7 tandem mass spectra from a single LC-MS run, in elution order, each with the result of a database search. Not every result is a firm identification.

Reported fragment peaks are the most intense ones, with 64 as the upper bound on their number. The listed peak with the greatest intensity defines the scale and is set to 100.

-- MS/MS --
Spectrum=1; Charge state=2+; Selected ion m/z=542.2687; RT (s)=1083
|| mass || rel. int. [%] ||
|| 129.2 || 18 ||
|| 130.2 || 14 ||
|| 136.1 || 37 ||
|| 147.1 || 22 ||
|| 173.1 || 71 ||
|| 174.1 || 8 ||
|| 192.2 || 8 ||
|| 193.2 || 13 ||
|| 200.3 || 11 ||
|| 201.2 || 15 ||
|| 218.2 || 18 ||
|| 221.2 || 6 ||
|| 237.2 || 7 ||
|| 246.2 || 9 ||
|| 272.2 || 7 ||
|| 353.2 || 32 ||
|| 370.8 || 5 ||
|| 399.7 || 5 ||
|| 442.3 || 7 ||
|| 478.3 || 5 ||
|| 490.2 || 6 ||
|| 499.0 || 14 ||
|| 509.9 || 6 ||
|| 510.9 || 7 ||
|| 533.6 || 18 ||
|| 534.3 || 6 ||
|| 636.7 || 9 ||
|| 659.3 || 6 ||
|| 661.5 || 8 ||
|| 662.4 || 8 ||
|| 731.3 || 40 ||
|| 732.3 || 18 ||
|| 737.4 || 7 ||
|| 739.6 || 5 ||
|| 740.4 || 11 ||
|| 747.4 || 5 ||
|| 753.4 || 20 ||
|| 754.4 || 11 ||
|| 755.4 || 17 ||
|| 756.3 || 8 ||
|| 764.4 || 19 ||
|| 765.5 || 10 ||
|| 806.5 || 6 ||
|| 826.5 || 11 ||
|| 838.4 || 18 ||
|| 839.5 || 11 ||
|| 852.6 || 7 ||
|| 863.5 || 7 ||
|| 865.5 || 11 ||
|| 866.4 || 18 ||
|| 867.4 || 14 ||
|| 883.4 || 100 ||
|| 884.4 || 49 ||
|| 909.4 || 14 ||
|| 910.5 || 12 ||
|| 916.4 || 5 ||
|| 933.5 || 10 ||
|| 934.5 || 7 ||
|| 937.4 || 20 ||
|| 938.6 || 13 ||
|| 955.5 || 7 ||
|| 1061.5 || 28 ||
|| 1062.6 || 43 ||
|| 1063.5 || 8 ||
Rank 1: SLGSEEQIAK + a sodium ion in place of a proton (+21.982 Da) (site open)
Reliability: 0.90
Fragment matches:
129.2 y1-H2O
147.1 y1
173.1 a2
200.3 y2-H2O
201.2 b2
218.2 y2
499.0 y9++
533.6 precursor-H2O++
753.4 b7
754.4 b7 iso1
826.5 y7
838.4 a8
865.5 y8-H2O
866.4 b8
883.4 y8
884.4 y8 iso1
909.4 a9
937.4 b9
938.6 b9 iso1

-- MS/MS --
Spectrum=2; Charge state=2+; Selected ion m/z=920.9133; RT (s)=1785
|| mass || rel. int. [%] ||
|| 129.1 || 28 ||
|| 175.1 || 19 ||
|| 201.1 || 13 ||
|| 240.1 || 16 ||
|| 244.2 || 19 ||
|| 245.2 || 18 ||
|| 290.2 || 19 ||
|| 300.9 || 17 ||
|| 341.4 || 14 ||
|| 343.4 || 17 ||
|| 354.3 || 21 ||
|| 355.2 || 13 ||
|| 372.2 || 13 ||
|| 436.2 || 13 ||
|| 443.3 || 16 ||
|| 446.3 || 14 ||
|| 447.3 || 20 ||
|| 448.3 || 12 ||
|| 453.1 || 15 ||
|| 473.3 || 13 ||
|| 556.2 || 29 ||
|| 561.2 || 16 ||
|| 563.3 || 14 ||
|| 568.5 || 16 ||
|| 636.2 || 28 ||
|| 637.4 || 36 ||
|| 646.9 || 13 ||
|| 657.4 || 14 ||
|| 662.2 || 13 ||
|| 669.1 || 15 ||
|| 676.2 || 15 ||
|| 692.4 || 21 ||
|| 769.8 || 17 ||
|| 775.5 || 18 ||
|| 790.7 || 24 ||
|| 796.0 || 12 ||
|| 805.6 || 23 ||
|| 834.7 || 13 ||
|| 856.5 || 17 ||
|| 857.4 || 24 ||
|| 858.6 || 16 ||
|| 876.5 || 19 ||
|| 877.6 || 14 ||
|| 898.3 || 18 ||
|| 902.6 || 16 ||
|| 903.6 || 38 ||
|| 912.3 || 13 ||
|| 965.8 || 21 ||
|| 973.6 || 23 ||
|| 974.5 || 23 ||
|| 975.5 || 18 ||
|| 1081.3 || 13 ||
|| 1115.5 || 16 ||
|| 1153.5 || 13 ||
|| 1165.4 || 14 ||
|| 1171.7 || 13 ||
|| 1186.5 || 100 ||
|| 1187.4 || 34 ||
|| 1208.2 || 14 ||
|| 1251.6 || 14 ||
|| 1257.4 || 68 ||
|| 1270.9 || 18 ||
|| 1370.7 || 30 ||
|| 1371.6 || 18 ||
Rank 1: GATAAVLAPDSSNASSEPSS + a sodium ion in place of a proton (+21.982 Da) (site open)
Reliability: 0.40
Fragment matches:
129.1 b2
175.1 y2-H2O
290.2 y3
354.3 b5-H2O
372.2 b5
443.3 a6
637.4 b8-H2O
974.5 y10
975.5 y10 iso1
1186.5 y12
1187.4 y12 iso1
1257.4 y13
1370.7 y14
1371.6 y14 iso1

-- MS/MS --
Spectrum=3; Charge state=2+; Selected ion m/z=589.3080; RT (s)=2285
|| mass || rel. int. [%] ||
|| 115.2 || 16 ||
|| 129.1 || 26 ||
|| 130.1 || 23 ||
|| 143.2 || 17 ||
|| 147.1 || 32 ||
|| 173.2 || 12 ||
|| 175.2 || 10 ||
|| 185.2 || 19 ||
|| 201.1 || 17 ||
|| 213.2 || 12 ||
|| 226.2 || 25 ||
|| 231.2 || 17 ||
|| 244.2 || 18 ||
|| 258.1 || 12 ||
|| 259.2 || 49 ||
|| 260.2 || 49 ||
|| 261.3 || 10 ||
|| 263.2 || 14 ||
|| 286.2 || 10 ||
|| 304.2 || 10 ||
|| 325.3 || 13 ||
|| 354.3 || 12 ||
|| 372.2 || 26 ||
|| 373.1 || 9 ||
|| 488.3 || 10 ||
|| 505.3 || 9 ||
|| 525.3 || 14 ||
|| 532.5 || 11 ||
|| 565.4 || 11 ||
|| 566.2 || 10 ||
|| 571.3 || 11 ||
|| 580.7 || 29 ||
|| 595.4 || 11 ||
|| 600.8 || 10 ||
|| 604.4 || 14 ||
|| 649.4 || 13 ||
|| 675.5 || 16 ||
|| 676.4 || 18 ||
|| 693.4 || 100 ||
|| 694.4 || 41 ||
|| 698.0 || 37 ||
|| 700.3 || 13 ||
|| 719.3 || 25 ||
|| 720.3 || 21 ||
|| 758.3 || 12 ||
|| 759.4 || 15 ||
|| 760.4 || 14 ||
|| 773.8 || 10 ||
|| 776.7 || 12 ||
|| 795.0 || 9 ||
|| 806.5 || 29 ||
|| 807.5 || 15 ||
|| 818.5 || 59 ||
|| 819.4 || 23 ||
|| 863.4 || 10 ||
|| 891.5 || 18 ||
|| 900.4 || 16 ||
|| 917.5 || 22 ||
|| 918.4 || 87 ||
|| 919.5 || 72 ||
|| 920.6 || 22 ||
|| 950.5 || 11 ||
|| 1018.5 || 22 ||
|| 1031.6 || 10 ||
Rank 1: EELLPAQDIK and a sodium ion in place of a proton (+21.982 Da), position not fixed by the fragments
Reliability: 0.90
Fragment matches:
129.1 y1-H2O
147.1 y1
231.2 a2
259.2 b2
372.2 b3
373.1 b3 iso1
525.3 y4
693.4 y6
694.4 y6 iso1
806.5 y7
807.5 y7 iso1
900.4 b8-H2O
918.4 b8
1031.6 b9 or y9-NH3

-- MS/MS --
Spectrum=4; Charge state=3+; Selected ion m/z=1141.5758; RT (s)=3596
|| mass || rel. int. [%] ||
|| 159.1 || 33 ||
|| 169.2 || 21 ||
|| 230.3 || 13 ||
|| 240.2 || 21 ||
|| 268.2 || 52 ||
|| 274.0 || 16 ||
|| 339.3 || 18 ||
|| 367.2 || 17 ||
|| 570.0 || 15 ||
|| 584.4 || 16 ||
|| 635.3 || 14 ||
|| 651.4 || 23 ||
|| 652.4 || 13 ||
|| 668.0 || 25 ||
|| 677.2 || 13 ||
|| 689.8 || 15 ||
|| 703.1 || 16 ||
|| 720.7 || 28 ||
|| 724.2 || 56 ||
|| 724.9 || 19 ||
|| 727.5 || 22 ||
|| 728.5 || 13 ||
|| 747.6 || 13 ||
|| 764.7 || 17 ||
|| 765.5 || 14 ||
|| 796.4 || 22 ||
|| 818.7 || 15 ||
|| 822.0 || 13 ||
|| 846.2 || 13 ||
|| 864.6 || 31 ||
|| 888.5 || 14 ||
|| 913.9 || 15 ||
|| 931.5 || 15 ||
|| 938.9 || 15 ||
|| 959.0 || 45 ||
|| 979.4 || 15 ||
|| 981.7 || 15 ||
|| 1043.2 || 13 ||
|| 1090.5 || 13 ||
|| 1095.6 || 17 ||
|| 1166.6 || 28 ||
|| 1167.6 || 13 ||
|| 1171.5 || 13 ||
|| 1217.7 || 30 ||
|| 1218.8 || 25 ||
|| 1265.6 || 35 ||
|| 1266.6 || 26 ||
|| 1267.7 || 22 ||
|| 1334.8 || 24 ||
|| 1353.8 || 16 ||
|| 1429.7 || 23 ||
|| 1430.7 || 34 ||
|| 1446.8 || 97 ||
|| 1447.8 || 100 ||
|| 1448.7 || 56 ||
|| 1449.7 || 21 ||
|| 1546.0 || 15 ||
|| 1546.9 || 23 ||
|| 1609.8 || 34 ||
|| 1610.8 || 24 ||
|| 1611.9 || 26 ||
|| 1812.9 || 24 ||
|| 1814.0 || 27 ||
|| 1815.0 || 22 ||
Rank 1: SPGAFDM[Oxidation]SGVRGSLAEAVGSPPPAATPTPTPPTRK picked at isotope +2
Reliability: 0.30
Not ruled out: SP[Oxidation]GAFDMSGVRGSLAEAVGSPPPAATPTPTPPTRK picked at isotope +2, probability 0.05
Localization is not certain.
Fragment matches, taking the likeliest candidate:
668.0 y13++
689.8 b14++
796.4 y7
1095.6 y10
1166.6 y11
1167.6 y11 iso1
1265.6 b13
1266.6 b13 iso1
1334.8 y13
1546.0 y31-H2O++
1609.8 y33-H2O++

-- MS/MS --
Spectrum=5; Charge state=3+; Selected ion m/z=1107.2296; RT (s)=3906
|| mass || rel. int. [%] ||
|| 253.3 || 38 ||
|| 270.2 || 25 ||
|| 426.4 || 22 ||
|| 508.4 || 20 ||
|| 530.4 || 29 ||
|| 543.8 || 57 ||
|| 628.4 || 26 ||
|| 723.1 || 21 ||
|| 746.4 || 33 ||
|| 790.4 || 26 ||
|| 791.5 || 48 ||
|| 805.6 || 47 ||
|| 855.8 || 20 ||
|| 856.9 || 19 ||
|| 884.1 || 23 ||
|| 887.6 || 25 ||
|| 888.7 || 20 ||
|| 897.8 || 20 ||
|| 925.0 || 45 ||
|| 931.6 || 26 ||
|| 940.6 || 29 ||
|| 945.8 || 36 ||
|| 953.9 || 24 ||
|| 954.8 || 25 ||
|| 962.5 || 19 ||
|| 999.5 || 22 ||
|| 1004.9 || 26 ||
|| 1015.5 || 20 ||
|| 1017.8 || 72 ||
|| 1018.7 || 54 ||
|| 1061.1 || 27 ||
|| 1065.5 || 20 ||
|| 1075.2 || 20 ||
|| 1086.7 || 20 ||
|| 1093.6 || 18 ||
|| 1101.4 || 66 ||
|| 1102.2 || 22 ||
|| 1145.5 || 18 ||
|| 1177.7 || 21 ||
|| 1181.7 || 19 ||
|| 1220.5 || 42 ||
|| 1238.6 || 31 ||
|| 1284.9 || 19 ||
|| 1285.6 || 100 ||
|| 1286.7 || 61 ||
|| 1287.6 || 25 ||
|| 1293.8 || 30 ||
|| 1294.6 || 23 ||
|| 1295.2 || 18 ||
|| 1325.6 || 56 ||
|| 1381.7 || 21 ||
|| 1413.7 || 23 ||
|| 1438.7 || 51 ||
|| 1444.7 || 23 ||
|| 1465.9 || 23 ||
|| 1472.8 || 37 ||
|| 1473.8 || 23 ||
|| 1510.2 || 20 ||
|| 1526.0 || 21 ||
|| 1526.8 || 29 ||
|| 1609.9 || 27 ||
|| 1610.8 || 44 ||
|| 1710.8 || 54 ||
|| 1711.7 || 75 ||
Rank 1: LRPPPSAAPQAILC[Carbamidomethyl]HPSLQPEEYMAYVQR
Reliability: 0.90
Specificity: one end was not made by the enzyme
Fragment matches:
270.2 b2
508.4 b10++
530.4 y8++
543.8 b11++
790.4 b8
805.6 b15++
855.8 y14++
887.6 b9
897.8 b17++
953.9 b18++
1004.9 y16++
1015.5 b10
1017.8 y27+++ or b19++
1061.1 y17++
1086.7 b11
1101.4 precursor-H2O+++
1181.7 b12-H2O
1285.6 y10
1286.7 y10 iso1
1413.7 y11
1472.8 b14
1473.8 b14 iso1
1526.0 y27++
1526.8 y12
1609.9 b15
1710.8 y14

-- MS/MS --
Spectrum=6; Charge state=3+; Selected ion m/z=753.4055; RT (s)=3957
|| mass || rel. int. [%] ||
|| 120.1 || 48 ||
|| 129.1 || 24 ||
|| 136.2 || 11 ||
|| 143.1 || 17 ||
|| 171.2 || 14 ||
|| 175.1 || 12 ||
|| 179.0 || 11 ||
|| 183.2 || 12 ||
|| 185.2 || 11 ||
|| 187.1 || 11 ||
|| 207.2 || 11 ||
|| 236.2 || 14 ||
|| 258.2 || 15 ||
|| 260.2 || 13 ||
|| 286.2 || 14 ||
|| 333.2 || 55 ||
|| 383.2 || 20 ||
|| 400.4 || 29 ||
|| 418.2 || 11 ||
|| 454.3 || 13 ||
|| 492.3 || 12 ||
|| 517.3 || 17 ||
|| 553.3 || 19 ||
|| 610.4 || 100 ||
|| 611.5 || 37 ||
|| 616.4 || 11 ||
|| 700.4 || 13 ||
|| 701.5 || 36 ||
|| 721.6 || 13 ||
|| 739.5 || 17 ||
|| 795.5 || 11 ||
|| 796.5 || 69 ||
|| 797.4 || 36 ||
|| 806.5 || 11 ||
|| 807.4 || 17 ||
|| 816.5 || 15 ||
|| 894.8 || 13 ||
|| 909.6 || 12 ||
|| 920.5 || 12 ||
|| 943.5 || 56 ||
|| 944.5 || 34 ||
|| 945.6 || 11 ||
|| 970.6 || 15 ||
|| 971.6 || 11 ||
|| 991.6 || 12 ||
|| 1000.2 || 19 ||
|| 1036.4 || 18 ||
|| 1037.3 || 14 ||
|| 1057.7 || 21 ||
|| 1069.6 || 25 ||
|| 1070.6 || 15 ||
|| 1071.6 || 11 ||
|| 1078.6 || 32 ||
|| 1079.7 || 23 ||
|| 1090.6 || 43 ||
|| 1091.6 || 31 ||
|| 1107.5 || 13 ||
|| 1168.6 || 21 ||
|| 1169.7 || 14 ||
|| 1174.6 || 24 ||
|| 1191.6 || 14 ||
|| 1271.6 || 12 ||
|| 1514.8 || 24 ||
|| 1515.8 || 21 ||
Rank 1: VC[Carbamidomethyl]TGVVKPDIVFFGEPLPQR
Reliability: 0.99
Specificity: one end was not made by the enzyme
Fragment matches:
120.1 immonium F
175.1 y1
260.2 b2
286.2 y2-NH3
333.2 a3
383.2 y3-NH3
400.4 y3
418.2 b4
517.3 b5
610.4 y5
611.5 y5 iso1
616.4 b6
700.4 y12-H2O++
739.5 y6
796.5 y7
797.4 y7 iso1
943.5 y8
944.5 y8 iso1
1000.2 y18++
1069.6 b10
1070.6 b10 iso1
1090.6 y9
1091.6 y9 iso1
1168.6 b11
1169.7 b11 iso1
1514.8 y13
1515.8 y13 iso1

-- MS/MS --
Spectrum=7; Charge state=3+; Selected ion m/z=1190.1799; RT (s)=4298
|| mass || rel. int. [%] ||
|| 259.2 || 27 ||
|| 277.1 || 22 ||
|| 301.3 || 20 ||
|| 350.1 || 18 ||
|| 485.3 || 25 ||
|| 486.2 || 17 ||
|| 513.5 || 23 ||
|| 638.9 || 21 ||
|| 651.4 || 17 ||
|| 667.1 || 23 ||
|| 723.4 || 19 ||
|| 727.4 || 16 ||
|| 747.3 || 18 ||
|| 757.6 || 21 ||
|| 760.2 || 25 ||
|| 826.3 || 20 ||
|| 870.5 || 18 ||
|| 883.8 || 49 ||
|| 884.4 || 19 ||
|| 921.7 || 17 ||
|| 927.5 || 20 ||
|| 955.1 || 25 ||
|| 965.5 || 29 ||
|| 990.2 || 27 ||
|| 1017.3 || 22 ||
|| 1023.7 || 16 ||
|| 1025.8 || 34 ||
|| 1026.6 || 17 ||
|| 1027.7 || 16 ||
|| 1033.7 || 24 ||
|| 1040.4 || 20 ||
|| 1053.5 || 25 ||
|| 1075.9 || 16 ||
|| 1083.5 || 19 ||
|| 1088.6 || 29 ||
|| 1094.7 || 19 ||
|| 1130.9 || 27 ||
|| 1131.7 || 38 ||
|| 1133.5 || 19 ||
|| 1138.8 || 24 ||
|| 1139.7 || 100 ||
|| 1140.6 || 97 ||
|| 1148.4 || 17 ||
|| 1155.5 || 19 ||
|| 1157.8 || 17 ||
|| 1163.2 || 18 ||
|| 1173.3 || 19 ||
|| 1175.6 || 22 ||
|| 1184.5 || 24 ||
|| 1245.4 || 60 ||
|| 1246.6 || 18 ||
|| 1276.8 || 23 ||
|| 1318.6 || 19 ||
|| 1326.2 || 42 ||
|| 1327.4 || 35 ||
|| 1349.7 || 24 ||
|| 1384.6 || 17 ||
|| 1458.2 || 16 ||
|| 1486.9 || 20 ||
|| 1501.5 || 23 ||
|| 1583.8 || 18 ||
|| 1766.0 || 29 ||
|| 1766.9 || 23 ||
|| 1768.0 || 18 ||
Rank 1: EM[Oxidation]MC[Carbamidomethyl]FSDYPIPDHYPNFMHNAQ[Deamidated]VLEYFR
Reliability: 0.30
Not ruled out: EM[Oxidation]MC[Carbamidomethyl]FSDYPIPDHYPNFMHN[Deamidated]AQVLEYFR, probability 0.30; EM[Oxidation]MC[Carbamidomethyl]FSDYPIPDHYPN[Deamidated]FMHNAQVLEYFR, probability 0.25
Localization is not certain.
Fragment matches, taking the likeliest candidate:
259.2 b2-H2O
277.1 b2
485.3 y3
727.4 y5
826.3 y6
883.8 y14++
965.5 y15++
1139.7 y18++
1184.5 precursor-H2O+++
1245.4 y20++
1326.2 y21++
1384.6 y22++
1501.5 y24++

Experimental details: The analysed material came from Homo sapiens. Proteins were digested with trypsin. Instrument used: Orbitrap Fusion. Fragmentation used: HCD. Fragment m/z values are accurate only to about 0.5.